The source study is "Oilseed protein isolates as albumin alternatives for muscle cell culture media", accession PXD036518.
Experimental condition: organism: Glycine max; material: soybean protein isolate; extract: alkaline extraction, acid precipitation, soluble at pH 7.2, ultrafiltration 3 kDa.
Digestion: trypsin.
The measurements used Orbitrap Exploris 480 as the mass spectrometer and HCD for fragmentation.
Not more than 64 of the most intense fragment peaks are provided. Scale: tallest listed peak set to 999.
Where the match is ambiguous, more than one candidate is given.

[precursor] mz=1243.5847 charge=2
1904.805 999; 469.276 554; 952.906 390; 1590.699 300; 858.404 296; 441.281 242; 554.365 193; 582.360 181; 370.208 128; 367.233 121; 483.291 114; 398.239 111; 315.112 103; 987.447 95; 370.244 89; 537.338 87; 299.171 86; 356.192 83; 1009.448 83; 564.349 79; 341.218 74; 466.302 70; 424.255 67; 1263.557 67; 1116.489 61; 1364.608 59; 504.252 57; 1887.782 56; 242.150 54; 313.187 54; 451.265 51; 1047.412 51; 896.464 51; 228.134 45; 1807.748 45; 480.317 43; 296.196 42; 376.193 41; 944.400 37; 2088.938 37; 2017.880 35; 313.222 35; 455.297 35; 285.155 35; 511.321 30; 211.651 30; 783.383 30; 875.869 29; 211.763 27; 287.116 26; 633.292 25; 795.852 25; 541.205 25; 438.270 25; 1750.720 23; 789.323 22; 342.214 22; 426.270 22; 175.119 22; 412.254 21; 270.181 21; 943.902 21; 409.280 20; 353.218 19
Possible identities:
  GALGVAIPGC[Carbamidomethyl]PETFEEPQEQSNR (confidence 0.99)
PTMs: carbamidomethylation on C10 | Elemental formula: C105H164N30O38S | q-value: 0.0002 | From protein: Glycinin G4 (GY4, P02858) | Residues: 99-121 | Species: Glycine max | Residues whose order the peaks leave open: G1-L3, P11-E12, P17-Q18, S21-N22
Peak assignments: y1 (175.119) | internal GVA (228.134) | b3 (242.150) | internal LGV (270.181) | b4 (299.171) | internal PGC[Carbamidomethyl] (315.112) | internal ALGV (341.218) | a5 (370.244) | y3 (376.193) | b5 (398.239) | a6 (441.281) | b6-H2O (451.265) | b6 (469.276) | y4 (504.252) | internal PGC[Carbamidomethyl]PE (541.205) | a7 (554.365) | b7-H2O (564.349) | b7 (582.360) | y5 (633.292) | y13 2+ (795.852) | y7 (858.404) | y14 2+ (875.869) | b10 (896.464) | y16-H2O 2+ (943.902) | y16-NH3 2+ (944.400) | y16 2+ (952.906) | y8 (987.447) | y17 2+ (1009.448) | y9 (1116.489) | y10 (1263.557) | y11 (1364.608) | y13 (1590.699) | y14 (1750.720) | y15 (1807.748) | y16-NH3 (1887.782) | y16 (1904.805) | y17 (2017.880) | y18 (2088.938)